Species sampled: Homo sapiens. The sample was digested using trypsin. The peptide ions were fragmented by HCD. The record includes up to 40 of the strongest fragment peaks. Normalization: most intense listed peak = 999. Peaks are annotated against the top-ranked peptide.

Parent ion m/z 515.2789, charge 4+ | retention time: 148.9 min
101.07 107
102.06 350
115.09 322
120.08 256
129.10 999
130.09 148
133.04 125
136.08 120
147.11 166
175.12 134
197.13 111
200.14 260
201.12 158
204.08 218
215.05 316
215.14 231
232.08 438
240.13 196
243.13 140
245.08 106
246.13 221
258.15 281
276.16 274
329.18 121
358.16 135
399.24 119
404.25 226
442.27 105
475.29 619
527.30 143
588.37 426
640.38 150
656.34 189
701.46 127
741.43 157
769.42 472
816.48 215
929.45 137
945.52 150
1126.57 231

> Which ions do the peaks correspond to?
147.11 y1 +K; 276.16 y2 +E; 404.25 y3 +K; 475.29 y4 +A; 588.37 y5 +L; 701.46 y6 +L; 816.48 y7 +D; 945.52 y8 +E; 232.08 b2 +AC(cam); 129.10 y1-H2O; 130.09 y1-NH3; 258.15 y2-H2O; 204.08 a2; 329.18 int AKE; 358.16 int LED; 399.24 int LER; 442.27 int LAKE; 527.30 int ERIQ; 101.07 immonium Q; 102.06 immonium E; 133.04 immonium C(cam)

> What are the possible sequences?
AC(cam)LERIQELEDLLAKEK
Posterior probability: 0.99

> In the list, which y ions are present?
y1, y2, y3, y4, y5, y6, y7 and y8.

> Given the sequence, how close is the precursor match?
The error is +1.8 ppm relative to the theoretical m/z of 515.2779.

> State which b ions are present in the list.
b2.

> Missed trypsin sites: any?
2, located after R5 and K15.